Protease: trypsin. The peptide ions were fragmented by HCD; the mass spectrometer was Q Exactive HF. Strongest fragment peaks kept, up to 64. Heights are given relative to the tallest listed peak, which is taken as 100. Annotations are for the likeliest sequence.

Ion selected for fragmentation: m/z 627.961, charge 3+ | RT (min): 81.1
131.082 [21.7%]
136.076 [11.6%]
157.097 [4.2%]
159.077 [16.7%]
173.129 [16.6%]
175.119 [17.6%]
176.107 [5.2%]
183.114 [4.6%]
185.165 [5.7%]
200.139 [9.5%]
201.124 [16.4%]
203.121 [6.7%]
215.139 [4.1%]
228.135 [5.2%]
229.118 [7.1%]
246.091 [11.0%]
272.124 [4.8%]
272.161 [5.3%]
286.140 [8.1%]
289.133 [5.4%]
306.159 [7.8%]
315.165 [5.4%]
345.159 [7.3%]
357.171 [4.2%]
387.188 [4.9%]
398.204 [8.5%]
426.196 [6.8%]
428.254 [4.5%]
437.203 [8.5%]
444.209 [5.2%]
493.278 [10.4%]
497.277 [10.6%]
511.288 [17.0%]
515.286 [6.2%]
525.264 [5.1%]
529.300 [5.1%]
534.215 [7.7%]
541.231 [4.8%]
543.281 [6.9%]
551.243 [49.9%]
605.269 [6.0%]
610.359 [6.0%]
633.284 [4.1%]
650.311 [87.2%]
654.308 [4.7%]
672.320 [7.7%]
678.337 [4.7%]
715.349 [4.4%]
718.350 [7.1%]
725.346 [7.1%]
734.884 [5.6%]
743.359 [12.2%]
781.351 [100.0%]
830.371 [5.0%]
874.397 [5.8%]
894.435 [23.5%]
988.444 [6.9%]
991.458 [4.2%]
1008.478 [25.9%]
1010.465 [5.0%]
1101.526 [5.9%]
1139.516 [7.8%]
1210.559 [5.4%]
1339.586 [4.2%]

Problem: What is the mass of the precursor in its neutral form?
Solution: (m/z − 1.00728) × 3 = 1880.861 Da.

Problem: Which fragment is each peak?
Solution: 175.119 = y1 | 306.159 = y2 | 437.203 = y3 | 551.243 = y4 | 650.311 = y5 | 781.351 = y6 | 894.435 = y7 | 1008.478 = y8 | 1139.516 = y9 | 1210.559 = y10 | 1339.586 = y11 | 159.077 = b2 | 272.161 = b3 | 387.188 = b4 | 444.209 = b5 | 543.281 = b6 | 672.320 = b7 | 743.359 = b8 | 874.397 = b9 | 988.444 = b10 | 1101.526 = b11 | 289.133 = y2-NH3 | 534.215 = y4-NH3 | 633.284 = y5-NH3 | 991.458 = y8-NH3 | 426.196 = b5-H2O | 525.264 = b6-H2O | 654.308 = b7-H2O | 725.346 = b8-H2O | 131.082 = a2 | 515.286 = a6 | 157.097 = GV internal | 200.139 = NI-CO internal | 201.124 = LD-CO internal | 228.135 = NI internal | 229.118 = LD internal | 246.091 = MN internal | 272.124 = DGV internal | 286.140 = LDG internal | 345.159 = MVN internal

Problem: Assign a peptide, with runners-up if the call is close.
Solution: SALDGVEAMNIMVNMMR, probability 0.99

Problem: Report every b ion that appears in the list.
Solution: b2, b3, b4, b5, b6, b7, b8, b9, b10 and b11.

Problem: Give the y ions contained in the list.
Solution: y1, y2, y3, y4, y5, y6, y7, y8, y9, y10 and y11.